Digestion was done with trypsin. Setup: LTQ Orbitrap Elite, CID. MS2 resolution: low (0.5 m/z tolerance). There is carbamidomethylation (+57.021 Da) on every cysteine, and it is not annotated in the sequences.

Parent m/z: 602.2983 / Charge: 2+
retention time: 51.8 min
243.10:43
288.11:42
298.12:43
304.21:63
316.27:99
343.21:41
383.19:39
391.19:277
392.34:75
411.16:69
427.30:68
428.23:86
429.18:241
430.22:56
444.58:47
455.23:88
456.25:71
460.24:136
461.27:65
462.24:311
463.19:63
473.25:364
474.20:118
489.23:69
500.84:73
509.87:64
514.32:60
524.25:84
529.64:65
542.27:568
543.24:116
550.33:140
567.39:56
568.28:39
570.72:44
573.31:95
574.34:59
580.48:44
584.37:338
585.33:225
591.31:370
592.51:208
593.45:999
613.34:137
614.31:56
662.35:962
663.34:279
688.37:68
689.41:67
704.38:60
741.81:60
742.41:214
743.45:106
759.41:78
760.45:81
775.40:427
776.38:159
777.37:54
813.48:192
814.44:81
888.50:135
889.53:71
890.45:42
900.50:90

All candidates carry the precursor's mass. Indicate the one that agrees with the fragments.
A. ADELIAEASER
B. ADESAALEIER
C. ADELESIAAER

Answer: A
Matches among the b and y ions: 15 for A, 6 for B and 7 for C.

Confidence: 99%
What each peak is: 304.21 = y(2) | 391.19 = y(3) | 462.24 = y(4) | 591.31 = y(5) | 662.35 = y(6) | 775.40 = y(7) | 888.50 = y(8) | 316.27 = b(3) | 429.18 = b(4) | 542.27 = b(5) | 613.34 = b(6) | 742.41 = b(7) | 813.48 = b(8) | 900.50 = b(9) | 573.31 = y(5)-H2O | 298.12 = b(3)-H2O | 411.16 = b(4)-H2O | 524.25 = b(5)-H2O | 288.11 = a(3) | 514.32 = a(5) | 593.45 = prec-H2O++ | 392.34 = y(3) isotope | 430.22 = b(4) isotope | 463.19 = y(4) isotope | 543.24 = b(5) isotope | 614.31 = b(6) isotope | 663.34 = y(6) isotope | 743.45 = b(7) isotope | 776.38 = y(7) isotope | 814.44 = b(8) isotope | 889.53 = y(8) isotope